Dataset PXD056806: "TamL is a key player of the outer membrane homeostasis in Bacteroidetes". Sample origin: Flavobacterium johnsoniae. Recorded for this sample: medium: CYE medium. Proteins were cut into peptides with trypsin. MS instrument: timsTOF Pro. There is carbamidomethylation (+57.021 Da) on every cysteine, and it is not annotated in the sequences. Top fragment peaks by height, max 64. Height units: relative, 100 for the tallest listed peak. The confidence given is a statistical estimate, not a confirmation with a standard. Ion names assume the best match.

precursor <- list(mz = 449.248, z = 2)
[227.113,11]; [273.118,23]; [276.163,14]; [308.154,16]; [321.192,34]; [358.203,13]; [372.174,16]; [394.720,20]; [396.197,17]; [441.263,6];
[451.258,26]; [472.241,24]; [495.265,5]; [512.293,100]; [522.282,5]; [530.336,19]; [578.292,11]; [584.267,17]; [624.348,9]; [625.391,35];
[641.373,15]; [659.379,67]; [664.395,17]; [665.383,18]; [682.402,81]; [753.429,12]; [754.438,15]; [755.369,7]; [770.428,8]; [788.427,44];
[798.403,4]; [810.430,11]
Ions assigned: y2 (276.16), y4 (512.29), y6 (682.40), y7 (753.43), b4 (273.12), y3-NH3 (396.20), y4-NH3 (495.27), y6-H2O (664.40), y6-NH3 (665.38)
Ranked matches:
1. SGAGIVHTR	secure
Mods: none
Formula: C37H64N14O12
Calculated monoisotopic mass: 896.4828 Da
Matched intensity: 40%
Backbone bonds with an ion: 5 of 8
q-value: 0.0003
Protein: VWFA domain-containing protein (SAMN05444388_10998, A0A1M5S2Z8)
Precursor neutral mass: 896.481 Da
Order not fixed by the main ion series: S1-G2, V6-H7, T8-R9